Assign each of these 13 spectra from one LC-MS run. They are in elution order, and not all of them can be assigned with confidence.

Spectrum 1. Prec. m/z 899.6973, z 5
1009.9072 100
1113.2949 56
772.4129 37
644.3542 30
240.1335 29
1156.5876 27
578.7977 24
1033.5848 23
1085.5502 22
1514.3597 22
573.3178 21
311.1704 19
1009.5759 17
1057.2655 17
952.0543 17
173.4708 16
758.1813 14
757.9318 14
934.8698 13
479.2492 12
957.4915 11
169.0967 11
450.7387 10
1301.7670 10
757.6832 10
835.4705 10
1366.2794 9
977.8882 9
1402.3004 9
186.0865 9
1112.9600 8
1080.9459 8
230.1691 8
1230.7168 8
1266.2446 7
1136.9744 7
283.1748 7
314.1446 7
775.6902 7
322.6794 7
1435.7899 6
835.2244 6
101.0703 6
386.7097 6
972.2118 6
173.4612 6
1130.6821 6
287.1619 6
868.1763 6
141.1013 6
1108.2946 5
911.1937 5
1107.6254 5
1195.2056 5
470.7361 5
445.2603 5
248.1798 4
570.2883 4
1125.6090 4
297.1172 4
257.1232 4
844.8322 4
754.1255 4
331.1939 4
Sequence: (+229.16)-SQQAQQGQAPAAAPQAEAAAEK(+229.16)PK(+229.16)EEK(+229.16)AEEQK(+229.16) as its M+1 isotope
Assignment confidence: high
Theoretical neutral mass: 4492.4536 Da
Precursor neutral mass: 4493.450 Da (M+1 peak)
Annotation:
101.0703  immonium Q
141.1013  internal AP-CO
169.0967  internal AP
186.0865  internal QG
230.1691  tag ion
240.1335  internal APA
257.1232  internal QQ
311.1704  internal APAA
314.1446  internal QQG
445.2603  b_2
573.3178  b_3
644.3542  b_4
754.1255  y_11^3+
772.4129  b_5
868.1763  y_15^3+
911.1937  y_16^3+
934.8698  y_17^3+
952.0543  y_10^2+
957.4915  b_7
1009.9072  y_19^3+
1033.5848  y_20^3+
1057.2655  y_21^3+
1080.9459  y_22^3+
1085.5502  b_8
1113.2949  y_23^3+
1130.6821  y_11^2+
1136.9744  y_24^3+
1156.5876  b_9
1195.2056  y_12^2+
1230.7168  y_13^2+
1266.2446  y_14^2+
1301.7670  y_15^2+
1366.2794  y_16^2+
1514.3597  y_19^2+

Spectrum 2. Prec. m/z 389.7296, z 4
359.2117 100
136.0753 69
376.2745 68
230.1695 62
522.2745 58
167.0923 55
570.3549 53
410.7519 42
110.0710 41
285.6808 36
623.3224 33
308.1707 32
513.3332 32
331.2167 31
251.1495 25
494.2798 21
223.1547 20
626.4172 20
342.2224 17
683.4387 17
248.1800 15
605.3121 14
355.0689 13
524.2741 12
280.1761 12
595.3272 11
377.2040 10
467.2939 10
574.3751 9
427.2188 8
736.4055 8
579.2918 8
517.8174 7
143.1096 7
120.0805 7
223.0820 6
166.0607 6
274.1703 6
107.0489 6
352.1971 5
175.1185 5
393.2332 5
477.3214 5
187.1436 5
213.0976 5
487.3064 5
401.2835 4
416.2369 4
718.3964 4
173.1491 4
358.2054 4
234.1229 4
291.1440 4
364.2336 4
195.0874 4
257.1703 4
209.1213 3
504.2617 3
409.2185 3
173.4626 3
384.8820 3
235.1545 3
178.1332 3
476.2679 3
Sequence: (+229.16)-EYTIHLH(+57.02)K(+229.16)
Assignment confidence: medium
Precursor neutral mass: 1554.889 Da
Annotation:
110.0710  immonium H
136.0753  immonium Y
223.1547  internal IH-CO
230.1695  tag ion
251.1495  internal IH
274.1703  y_4^3+
280.1761  internal LH(+57.02)-CO
285.6808  y_2^2+
308.1707  internal LH(+57.02)
331.2167  a_1
342.2224  y_3^2+
352.1971  internal TIH
359.2117  b_1
364.2336  internal IHL
376.2745  y_1
410.7519  y_4^2+
467.2939  y_5^2+
494.2798  a_2
504.2617  b_2-H2O
517.8174  y_6^2+
522.2745  b_2
570.3549  y_2
595.3272  a_3
605.3121  b_3-H2O
623.3224  b_3
683.4387  y_3
718.3964  b_4-H2O
736.4055  b_4

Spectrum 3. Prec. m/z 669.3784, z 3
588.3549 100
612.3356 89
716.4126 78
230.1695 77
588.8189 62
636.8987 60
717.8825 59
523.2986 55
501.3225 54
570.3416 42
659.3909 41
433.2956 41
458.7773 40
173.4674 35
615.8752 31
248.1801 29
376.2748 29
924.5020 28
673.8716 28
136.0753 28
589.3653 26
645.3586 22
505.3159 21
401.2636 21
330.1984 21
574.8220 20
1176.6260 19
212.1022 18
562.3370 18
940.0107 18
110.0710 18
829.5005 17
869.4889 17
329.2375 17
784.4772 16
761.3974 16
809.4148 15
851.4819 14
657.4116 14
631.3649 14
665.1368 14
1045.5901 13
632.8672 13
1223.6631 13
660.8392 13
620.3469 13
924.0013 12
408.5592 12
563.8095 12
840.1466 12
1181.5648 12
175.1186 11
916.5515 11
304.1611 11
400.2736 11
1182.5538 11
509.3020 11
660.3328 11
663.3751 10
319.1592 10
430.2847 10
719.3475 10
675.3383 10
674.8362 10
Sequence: (+229.16)-K(+229.16)VDDEMLGPEGK(+229.16) as its M+1 isotope
Assignment confidence: high
Theoretical neutral mass: 2004.1170 Da
Precursor neutral mass: 2005.113 Da (M+1 peak)
Annotation:
230.1695  tag ion
330.1984  y_4^2+
376.2748  y_1
401.2636  b_3^2+
433.2956  y_2
458.7773  b_4^2+
523.2986  b_5^2+
562.3370  y_3
588.8189  b_6^2+
645.3586  b_7^2+
659.3909  y_4
663.3751  parent-NH3^3+
673.8716  b_8^2+
716.4126  y_5
829.5005  y_6
916.5515  b_4
1045.5901  b_5
1176.6260  b_6

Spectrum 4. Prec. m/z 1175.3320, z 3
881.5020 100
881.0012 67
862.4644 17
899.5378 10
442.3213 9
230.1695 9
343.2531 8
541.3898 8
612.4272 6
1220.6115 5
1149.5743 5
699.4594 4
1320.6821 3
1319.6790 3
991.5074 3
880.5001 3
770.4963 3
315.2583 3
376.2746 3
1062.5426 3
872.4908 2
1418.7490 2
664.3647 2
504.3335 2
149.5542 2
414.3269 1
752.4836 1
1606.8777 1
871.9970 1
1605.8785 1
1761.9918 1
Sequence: (+229.16)-LVVASAEPTC(+57.02)QK(+229.16)IIWPTGVPPAGSQVK(+229.16) as its M+3 isotope
Assignment confidence: very low
Other possibilities: (+229.16)-LVVASAEPTC(+57.02)QK(+229.16)IIWPTGVPPAGSQ(+0.98)VK(+229.16) as its M+2 isotope (very low); (+229.16)-LVVASAEPTC(+57.02)Q(+0.98)K(+229.16)IIWPTGVPPAGSQVK(+229.16) as its M+2 isotope (very low)
Precursor neutral mass: 3522.974 Da (M+3 peak)
Annotation for the leading candidate:
230.1695  tag ion
315.2583  a_1
343.2531  b_1
376.2746  y_1
414.3269  a_2
442.3213  b_2
541.3898  b_3
612.4272  b_4
699.4594  b_5
752.4836  b_6-H2O
770.4963  b_6
871.9970  b_12^2+
872.4908  b_12^2+ isotope
881.5020  y_15-NH3^2+
899.5378  b_7
1761.9918  y_15-NH3

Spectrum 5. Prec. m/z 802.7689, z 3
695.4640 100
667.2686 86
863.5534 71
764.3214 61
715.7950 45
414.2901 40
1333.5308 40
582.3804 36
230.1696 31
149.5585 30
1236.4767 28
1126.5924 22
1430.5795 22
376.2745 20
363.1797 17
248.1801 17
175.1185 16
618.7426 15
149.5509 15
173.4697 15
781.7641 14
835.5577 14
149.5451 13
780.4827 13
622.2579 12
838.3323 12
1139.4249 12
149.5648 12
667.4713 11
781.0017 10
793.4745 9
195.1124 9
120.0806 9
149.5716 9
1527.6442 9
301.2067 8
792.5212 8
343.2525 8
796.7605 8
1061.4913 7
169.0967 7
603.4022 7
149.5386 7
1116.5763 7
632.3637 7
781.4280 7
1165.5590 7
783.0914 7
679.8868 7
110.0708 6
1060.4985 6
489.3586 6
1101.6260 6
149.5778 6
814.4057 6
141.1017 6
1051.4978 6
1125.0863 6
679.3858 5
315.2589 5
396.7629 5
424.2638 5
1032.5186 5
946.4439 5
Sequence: not identified
Precursor neutral mass: 2405.285 Da

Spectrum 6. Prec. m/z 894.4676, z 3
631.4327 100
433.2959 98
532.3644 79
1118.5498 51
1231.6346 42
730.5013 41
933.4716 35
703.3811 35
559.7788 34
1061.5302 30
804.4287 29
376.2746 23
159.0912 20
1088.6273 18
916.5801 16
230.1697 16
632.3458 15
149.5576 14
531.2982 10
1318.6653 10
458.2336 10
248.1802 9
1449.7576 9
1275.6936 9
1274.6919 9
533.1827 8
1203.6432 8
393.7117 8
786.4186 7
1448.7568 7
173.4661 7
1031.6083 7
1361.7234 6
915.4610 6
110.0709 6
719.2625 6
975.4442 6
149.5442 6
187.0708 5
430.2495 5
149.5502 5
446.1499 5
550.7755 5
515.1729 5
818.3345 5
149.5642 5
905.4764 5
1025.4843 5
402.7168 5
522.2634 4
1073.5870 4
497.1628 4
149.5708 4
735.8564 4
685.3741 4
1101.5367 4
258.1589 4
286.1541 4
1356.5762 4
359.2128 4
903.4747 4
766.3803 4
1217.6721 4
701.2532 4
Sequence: (+229.16)-EATTATEQGISSGEGDWVVVGK(+229.16) as its M+2 isotope
Assignment confidence: high
Theoretical neutral mass: 2678.3805 Da
Precursor neutral mass: 2680.381 Da (M+2 peak)
Annotation:
159.0912  immonium W
187.0708  internal GE
230.1697  tag ion
258.1589  internal WV-CO
286.1541  internal WV
359.2128  b_1
376.2746  y_1
430.2495  b_2
433.2959  y_2
531.2982  b_3
532.3644  y_3
631.4327  y_4
632.3458  b_4
685.3741  b_5-H2O
703.3811  b_5
730.5013  y_5
786.4186  b_6-H2O
804.4287  b_6
905.4764  a_7
915.4610  b_7-H2O
916.5801  y_6
933.4716  b_7
1031.6083  y_7
1061.5302  b_8
1088.6273  y_8
1118.5498  b_9
1203.6432  a_10
1217.6721  y_9
1231.6346  b_10
1274.6919  y_10
1275.6936  y_10 isotope
1318.6653  b_11
1361.7234  y_11
1448.7568  y_12
1449.7576  y_12 isotope

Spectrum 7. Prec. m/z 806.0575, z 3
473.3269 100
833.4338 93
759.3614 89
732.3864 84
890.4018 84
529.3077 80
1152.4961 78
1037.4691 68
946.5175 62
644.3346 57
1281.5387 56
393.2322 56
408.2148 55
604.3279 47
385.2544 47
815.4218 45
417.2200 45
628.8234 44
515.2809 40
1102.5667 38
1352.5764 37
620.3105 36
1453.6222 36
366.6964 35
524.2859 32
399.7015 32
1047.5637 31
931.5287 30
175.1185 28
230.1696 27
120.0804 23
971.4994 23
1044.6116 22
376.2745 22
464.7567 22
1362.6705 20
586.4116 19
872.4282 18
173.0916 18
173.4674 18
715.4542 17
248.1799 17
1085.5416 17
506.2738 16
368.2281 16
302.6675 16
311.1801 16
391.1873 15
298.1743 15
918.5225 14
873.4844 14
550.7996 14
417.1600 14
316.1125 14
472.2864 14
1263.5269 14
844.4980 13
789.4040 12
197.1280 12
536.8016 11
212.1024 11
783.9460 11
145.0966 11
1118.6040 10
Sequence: (+229.16)-YPNQTLTAEDFM(+15.99)DDGSPIR as its M+1 isotope
Assignment confidence: fairly high
Theoretical neutral mass: 2414.1263 Da
Precursor neutral mass: 2415.151 Da (M+1 peak)
Annotation:
120.0804  immonium F
175.1185  y_1
230.1696  tag ion
298.1743  internal SPI
316.1125  internal AED
368.2281  y_3-NH3
385.2544  y_3
393.2322  b_1
417.1600  internal TAED
472.2864  y_4
529.3077  y_5
604.3279  b_3
644.3346  y_6
732.3864  b_4
759.3614  y_7
815.4218  b_5-H2O
833.4338  b_5
918.5225  a_6
946.5175  b_6
1047.5637  b_7
1118.6040  b_8
1362.6705  b_10

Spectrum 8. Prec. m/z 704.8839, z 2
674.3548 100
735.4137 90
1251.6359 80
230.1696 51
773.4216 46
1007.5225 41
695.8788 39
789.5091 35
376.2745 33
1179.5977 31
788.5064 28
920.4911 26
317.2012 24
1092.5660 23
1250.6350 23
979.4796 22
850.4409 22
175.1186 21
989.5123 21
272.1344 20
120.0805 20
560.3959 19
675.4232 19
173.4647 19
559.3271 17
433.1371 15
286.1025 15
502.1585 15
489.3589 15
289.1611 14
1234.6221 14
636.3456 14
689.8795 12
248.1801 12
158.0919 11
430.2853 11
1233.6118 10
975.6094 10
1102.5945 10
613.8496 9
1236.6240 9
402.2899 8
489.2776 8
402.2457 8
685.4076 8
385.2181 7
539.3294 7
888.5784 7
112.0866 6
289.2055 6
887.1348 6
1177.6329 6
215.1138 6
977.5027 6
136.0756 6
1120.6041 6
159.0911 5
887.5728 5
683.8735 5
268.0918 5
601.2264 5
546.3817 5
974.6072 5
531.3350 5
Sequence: (+229.16)-SIEDVFSIGGR
Assignment confidence: high
Theoretical neutral mass: 1407.7561 Da
Precursor neutral mass: 1407.753 Da
Annotation:
112.0866  immonium R-NH3
120.0805  immonium F
158.0919  y_1-NH3
175.1186  y_1
215.1138  y_2-NH3
230.1696  tag ion
272.1344  y_3-NH3
289.1611  y_3
289.2055  a_1
317.2012  b_1
385.2181  y_4-NH3
402.2457  y_4
402.2899  a_2
430.2853  b_2
489.2776  y_5
531.3350  a_3
559.3271  b_3
636.3456  y_6
674.3548  b_4
695.8788  parent-H2O^2+
735.4137  y_7
773.4216  b_5
850.4409  y_8
920.4911  b_6
979.4796  y_9
989.5123  b_7-H2O
1007.5225  b_7
1092.5660  y_10
1102.5945  b_8-H2O
1120.6041  b_8
1177.6329  b_9

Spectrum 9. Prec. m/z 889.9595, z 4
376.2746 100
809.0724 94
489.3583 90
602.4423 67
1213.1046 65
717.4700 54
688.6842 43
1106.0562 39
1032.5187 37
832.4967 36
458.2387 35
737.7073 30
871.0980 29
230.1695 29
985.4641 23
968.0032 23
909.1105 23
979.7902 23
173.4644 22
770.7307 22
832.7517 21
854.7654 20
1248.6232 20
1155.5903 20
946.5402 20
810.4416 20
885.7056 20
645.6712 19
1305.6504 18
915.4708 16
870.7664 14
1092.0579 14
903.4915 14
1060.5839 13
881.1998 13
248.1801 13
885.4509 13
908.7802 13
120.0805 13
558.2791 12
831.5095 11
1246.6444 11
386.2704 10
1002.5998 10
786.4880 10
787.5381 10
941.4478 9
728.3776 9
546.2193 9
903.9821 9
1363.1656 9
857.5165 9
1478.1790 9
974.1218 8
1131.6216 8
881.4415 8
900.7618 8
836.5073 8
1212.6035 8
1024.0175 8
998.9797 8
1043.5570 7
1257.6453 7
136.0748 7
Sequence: (+229.16)-RPETSDAEFK(+229.16)WEEFVDANN(+0.98)NDLLK(+229.16) as its M+1 isotope
Assignment confidence: low
Other possibilities: (+229.16)-RPETSDAEFK(+229.16)WEEFVDANNN(+0.98)DLLK(+229.16) as its M+1 isotope (low)
Precursor neutral mass: 3555.809 Da (M+1 peak)
Annotation for the leading candidate:
120.0805  immonium F
230.1695  tag ion
376.2746  y_1
386.2704  b_1
458.2387  b_6^2+
489.3583  y_2
558.2791  b_8^2+
602.4423  y_3
645.6712  b_12^3+
688.6842  b_13^3+
717.4700  y_4
737.7073  b_14^3+
770.7307  b_15^3+
809.0724  b_16^3+
810.4416  b_10^2+
831.5095  y_5
832.7517  b_17^3+
870.7664  b_18^3+
871.0980  b_18^3+ isotope
885.4509  parent-NH3^4+
885.7056  parent-NH3^4+ isotope
909.1105  b_19^3+
915.4708  b_6
946.5402  y_6
968.0032  b_12^2+
985.4641  b_21^3+
1024.0175  b_13-NH3^2+
1032.5187  b_13^2+
1043.5570  y_7-NH3
1060.5839  y_7
1106.0562  b_14^2+
1131.6216  y_8
1155.5903  b_15^2+
1213.1046  b_16^2+
1246.6444  y_9
1248.6232  b_17^2+
1305.6504  b_18^2+
1363.1656  b_19^2+

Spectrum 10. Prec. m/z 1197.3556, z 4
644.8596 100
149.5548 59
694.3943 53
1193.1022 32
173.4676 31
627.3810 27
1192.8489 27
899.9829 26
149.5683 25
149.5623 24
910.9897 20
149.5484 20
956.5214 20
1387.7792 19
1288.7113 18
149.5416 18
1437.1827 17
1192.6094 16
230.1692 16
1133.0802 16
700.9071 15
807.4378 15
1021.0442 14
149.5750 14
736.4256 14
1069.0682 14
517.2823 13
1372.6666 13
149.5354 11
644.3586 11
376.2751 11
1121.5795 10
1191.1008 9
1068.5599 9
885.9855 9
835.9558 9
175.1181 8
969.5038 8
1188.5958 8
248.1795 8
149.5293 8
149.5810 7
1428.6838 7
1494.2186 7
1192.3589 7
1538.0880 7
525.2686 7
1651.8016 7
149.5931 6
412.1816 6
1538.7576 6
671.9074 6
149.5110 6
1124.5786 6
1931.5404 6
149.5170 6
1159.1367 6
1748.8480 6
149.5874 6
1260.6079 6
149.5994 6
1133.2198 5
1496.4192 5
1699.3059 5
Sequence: (+229.16)-ATDK(+229.16)GLEDVPEGQIESNYDETVDSFDEMNLK(+229.16)PELLR as its M+2 isotope
Assignment confidence: fairly high
Theoretical neutral mass: 4783.3995 Da
Precursor neutral mass: 4785.393 Da (M+2 peak)
Annotation:
175.1181  y_1
230.1692  tag ion
412.1816  internal PEGQ
517.2823  b_3
525.2686  internal PEGQI
627.3810  y_5
644.8596  b_8^2+
671.9074  y_9^2+
694.3943  b_9^2+
736.4256  y_10^2+
807.4378  b_11^2+
835.9558  b_12^2+
899.9829  b_13^2+
910.9897  y_13^2+
956.5214  b_14^2+
1021.0442  b_15^2+
1068.5599  y_16^2+
1069.0682  y_16^2+ isotope
1121.5795  b_17^2+
1124.5786  y_17-NH3^2+
1133.0802  y_17^2+
1133.2198  y_27^3+
1192.3589  parent-H2O^4+
1192.6094  parent-NH3^4+
1288.7113  b_8
1372.6666  y_21^2+
1387.7792  b_9
1428.6838  y_22-NH3^2+
1437.1827  y_22^2+
1699.3059  y_27^2+
1748.8480  y_28^2+

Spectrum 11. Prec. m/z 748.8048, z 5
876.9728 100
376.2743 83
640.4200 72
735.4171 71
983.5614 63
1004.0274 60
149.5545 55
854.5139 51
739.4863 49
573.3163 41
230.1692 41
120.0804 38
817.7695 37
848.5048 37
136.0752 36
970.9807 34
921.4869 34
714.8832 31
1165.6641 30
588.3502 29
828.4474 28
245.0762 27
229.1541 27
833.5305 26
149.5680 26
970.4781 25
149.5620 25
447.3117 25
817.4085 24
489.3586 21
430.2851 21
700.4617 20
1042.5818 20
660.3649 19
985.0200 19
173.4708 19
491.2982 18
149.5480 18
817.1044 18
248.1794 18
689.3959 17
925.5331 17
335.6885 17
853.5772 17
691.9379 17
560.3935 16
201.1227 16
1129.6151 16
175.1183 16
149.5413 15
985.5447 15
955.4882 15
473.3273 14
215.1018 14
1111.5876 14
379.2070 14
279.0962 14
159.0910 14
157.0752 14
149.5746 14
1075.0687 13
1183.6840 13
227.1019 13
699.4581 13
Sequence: (+229.16)-LSPLVDELSLYDVVNTPGVAADLSH(+57.02)ISSNAK(+229.16)
Assignment confidence: medium
Precursor neutral mass: 3738.988 Da
Annotation:
136.0752  immonium Y
201.1227  internal LS
215.1018  internal VD
230.1692  tag ion
245.0762  internal DE
279.0962  internal YD
376.2743  y_1
430.2851  b_2
447.3117  y_2
640.4200  b_4
714.8832  y_11^2+
735.4171  y_5
739.4863  b_5
828.4474  y_14^2+
848.5048  y_6
854.5139  b_6
876.9728  y_15^2+
983.5614  b_7
1042.5818  y_7
1075.0687  y_19-NH3^2+
1129.6151  y_8
1165.6641  b_9-H2O
1183.6840  b_9

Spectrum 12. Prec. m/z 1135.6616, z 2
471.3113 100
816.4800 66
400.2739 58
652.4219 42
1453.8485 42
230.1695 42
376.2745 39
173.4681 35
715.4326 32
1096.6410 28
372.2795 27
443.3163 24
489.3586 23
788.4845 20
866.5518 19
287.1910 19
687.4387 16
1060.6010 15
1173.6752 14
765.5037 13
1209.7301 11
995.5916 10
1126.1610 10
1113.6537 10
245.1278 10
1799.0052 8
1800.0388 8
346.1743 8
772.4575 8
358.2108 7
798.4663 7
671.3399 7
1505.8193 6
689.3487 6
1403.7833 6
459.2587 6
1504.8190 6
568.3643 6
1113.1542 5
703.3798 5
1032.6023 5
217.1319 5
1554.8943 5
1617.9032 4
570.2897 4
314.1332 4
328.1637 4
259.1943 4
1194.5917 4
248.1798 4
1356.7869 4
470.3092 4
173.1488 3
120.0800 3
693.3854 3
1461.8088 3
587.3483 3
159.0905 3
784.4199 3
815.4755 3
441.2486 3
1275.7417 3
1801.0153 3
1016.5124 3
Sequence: (+229.16)-GLAPFTPFITETIYLK(+229.16) as its M+1 isotope
Assignment confidence: high
Theoretical neutral mass: 2268.3175 Da
Precursor neutral mass: 2269.309 Da (M+1 peak)
Annotation:
120.0800  immonium F
217.1319  internal PF-CO
230.1695  tag ion
245.1278  internal PF
259.1943  a_1
287.1910  b_1
328.1637  internal PFT-H2O
346.1743  internal PFT
358.2108  internal PFI
372.2795  a_2
376.2745  y_1
400.2739  b_2
443.3163  a_3
459.2587  internal TPFI
471.3113  b_3
489.3586  y_2
568.3643  b_4
652.4219  y_3
687.4387  a_5
689.3487  internal PFITET
703.3798  internal PFTPFI
715.4326  b_5
765.5037  y_4
788.4845  a_6
798.4663  b_6-H2O
816.4800  b_6
866.5518  y_5
995.5916  y_6
1032.6023  a_8
1060.6010  b_8
1096.6410  y_7
1126.1610  parent-H2O^2+
1173.6752  b_9
1209.7301  y_8
1356.7869  y_9
1403.7833  b_11
1453.8485  y_10
1504.8190  b_12
1505.8193  b_12 isotope
1554.8943  y_11
1617.9032  b_13
1799.0052  y_13

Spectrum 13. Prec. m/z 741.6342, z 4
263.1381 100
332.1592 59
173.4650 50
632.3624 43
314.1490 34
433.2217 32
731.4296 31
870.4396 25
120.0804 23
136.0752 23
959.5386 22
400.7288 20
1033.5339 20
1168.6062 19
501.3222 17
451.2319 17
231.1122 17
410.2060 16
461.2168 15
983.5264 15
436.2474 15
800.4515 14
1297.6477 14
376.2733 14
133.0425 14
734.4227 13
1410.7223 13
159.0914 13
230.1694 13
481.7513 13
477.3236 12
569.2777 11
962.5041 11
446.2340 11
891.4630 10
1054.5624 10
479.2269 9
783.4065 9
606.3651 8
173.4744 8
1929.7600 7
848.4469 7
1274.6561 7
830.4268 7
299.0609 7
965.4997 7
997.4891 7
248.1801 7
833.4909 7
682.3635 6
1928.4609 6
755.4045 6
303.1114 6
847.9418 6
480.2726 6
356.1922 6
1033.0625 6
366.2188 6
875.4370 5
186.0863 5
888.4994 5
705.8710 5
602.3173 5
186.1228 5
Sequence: (+229.16)-TVAMVC(+57.02)AAYAANVLENALSTLGHEAR as its M+2 isotope
Assignment confidence: high
Theoretical neutral mass: 2960.5051 Da
Precursor neutral mass: 2962.508 Da (M+2 peak)
Annotation:
133.0425  immonium C(cam)
136.0752  immonium Y
230.1694  tag ion
303.1114  internal C(+57.02)AA
356.1922  internal AANV
433.2217  y_12^3+
501.3222  b_3
569.2777  y_5
632.3624  b_4
682.3635  y_6
705.8710  y_13^2+
731.4296  b_5
755.4045  y_14^2+
783.4065  y_7
847.9418  y_16^2+
848.4469  y_16^2+ isotope
870.4396  y_8
891.4630  b_6
962.5041  b_7
983.5264  y_9
1033.5339  b_8
1054.5624  y_10
1168.6062  y_11
1297.6477  y_12
1410.7223  y_13

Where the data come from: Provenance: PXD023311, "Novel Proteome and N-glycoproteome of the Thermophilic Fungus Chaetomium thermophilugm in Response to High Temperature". Sample source (organism): Thermochaetoides thermophila. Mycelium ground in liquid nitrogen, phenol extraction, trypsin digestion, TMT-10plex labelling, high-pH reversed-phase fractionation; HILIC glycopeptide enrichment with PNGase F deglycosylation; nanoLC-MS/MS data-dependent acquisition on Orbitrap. Proteolysis was carried out with trypsin. The mass spectrometer used was Q Exactive Plus, with HCD as the fragmentation method.